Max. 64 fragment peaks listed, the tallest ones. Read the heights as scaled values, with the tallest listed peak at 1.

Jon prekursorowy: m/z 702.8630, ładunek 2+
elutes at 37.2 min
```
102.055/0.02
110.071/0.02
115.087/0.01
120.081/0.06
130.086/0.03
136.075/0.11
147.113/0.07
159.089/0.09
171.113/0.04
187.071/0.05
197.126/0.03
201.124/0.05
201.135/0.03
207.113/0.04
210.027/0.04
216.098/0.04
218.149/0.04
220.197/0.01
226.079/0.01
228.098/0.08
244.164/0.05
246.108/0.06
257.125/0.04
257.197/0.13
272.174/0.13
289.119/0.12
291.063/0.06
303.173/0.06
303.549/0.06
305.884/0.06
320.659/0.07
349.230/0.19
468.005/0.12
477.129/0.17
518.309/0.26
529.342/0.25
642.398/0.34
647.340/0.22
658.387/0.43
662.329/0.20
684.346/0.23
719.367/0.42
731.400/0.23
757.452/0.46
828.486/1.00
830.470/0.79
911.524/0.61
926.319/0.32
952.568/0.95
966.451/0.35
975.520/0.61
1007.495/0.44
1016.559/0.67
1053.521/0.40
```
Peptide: GASDVM(ox)AVELLQR
Probability correct: 99%
PTMs: oxidation on M6; Explained intensity: 31%; Backbone bonds with an ion: 7 of 12; Observed mass: 1403.711 Da
Assigned peaks:
102.06,immonium E
216.10,b3
303.17,y2
529.34,y4
658.39,y5
757.45,y6
828.49,y7
911.52,y8-CH4SO
975.52,y8

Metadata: The sample material stems from Chlamydomonas reinhardtii. Experimental condition: material: cells, membrane-enriched pellet; treatment: control (UV-B blocked); time: 16 h; medium: High Salt Medium. The digesting enzyme was trypsin. The spectra were recorded on Q Exactive HF.